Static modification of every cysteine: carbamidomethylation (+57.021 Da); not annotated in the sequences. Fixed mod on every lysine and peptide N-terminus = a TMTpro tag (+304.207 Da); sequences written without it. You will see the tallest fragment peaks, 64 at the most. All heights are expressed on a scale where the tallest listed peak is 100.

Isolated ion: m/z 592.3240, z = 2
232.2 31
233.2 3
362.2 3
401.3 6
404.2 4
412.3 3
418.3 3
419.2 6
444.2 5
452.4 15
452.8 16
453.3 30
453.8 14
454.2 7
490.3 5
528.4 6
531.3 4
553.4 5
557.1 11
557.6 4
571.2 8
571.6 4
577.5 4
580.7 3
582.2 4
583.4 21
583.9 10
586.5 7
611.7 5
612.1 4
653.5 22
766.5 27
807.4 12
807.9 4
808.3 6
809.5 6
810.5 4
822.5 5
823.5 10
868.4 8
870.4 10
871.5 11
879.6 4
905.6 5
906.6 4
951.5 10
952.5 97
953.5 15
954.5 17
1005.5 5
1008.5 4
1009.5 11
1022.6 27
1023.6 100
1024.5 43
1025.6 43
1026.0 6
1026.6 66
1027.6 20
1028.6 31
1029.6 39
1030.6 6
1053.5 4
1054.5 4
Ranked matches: {"GGAYIGEGR": 0.99}
Formula: C45[13C]7H83N13[15N]2O16 | Precursor error: +1.4 ppm | Bonds covered: 8 of 8 | Order not fixed by the main ion series: none
Peak annotations: y2 232.2; b1 362.2; y4 418.3; b2 419.2; b3 490.3; y5 531.3; parent-H2O++ 583.4; b4 653.5; b5 766.5; y8 822.5; b6 823.5; b7 952.5; b7 iso1 953.5; b8 1009.5

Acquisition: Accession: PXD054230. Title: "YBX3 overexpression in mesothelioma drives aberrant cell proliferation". The sample comes from Homo sapiens. Experimental condition: material: cultured cells; extract: OOPS interface (RNA-bound proteins); mixed conditions: mesothelioma patient-derived cell lines 7T, 8T, 13T and healthy primary control cells. The proteins underwent trypsin digestion. MS2 spectra: CID, acquired on Orbitrap Fusion Lumos. Expect fragment mass errors of up to 0.5 m/z.